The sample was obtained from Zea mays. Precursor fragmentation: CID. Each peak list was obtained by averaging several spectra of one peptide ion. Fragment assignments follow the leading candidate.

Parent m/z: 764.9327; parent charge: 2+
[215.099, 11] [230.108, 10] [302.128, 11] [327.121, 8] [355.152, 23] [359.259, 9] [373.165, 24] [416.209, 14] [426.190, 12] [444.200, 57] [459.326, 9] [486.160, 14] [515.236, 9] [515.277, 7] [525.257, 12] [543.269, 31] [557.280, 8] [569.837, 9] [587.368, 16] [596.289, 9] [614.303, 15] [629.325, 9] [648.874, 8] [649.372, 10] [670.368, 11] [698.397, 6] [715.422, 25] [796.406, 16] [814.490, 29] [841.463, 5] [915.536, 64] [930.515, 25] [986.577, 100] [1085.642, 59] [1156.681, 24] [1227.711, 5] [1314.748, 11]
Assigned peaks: 359.26: y3 +IVK | 587.37: y5 +EV | 715.42: y6 +Q | 814.49: y7 +V | 915.54: y8 +T | 986.58: y9 +A | 1085.64: y10 +V | 1156.68: y11 +A | 1227.71: y12 +A | 1314.75: y13 +S | 215.10: b2 +DV | 302.13: b3 +S | 373.17: b4 +A | 444.20: b5 +A | 543.27: b6 +V | 614.30: b7 +A | 698.40: y6-NH3 | 569.84: y11-H2O(2+) | 648.87: y13-H2O(2+) | 355.15: b4-H2O | 426.19: b5-H2O | 525.26: b6-H2O | 596.29: b7-H2O | 796.41: b9-H2O | 416.21: a5 | 515.28: a6 | 230.11: internal-SAA | 649.37: y13-H2O(2+) 13C
First choice: DVSAAVATVQEVIVK
Est. probability: 0.99
Chemical formula: C67H117N17O23
Calculated monoisotopic mass: 1527.8508 Da
Share of listed intensity explained: 86%